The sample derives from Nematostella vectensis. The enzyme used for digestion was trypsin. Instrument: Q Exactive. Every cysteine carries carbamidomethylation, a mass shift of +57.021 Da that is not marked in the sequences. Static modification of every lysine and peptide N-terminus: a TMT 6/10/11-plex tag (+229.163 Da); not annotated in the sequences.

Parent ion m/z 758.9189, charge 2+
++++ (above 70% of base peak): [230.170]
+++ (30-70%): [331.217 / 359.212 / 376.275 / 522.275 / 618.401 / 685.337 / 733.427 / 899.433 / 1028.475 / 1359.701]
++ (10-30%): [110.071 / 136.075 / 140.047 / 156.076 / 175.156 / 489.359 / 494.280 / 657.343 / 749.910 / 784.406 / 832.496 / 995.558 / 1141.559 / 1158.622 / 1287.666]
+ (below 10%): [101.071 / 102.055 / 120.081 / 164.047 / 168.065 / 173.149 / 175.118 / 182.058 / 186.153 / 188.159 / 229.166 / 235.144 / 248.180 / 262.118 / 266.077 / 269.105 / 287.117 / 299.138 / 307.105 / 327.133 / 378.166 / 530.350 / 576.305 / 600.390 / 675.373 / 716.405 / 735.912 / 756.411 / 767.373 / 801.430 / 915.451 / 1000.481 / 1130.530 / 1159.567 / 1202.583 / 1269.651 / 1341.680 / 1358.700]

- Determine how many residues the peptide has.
  8 residues.

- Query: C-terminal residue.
  Lysine, K.

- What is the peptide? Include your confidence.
  EYYVDELK
Reliability: near certain, 99%

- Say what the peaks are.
  102.055 imm. E, 136.075 imm. Y, 230.170 cleaved tag, 299.138 int YY-CO, 327.133 int YY, 331.217 a1, 359.212 b1, 376.275 y1, 378.166 int YVD, 489.359 y2, 494.280 a2, 522.275 b2, 600.390 y3-H2O, 618.401 y3, 657.343 a3, 685.337 b3, 716.405 y4-NH3, 733.427 y4, 749.910 parent-H2O++, 756.411 a4, 784.406 b4, 832.496 y5, 899.433 b5, 995.558 y6, 1000.481 a6, 1028.475 b6, 1141.559 b7, 1158.622 y7

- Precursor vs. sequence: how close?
  Error in ppm: +0.4 (calculated m/z 758.9186).

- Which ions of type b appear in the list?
  b1, b2, b3, b4, b5, b6 and b7.

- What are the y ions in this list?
  y1, y2, y3, y4, y5, y6 and y7.

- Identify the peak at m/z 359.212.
  For m/z 359.212, the assignment is b1: the first residue (E), charge 1+.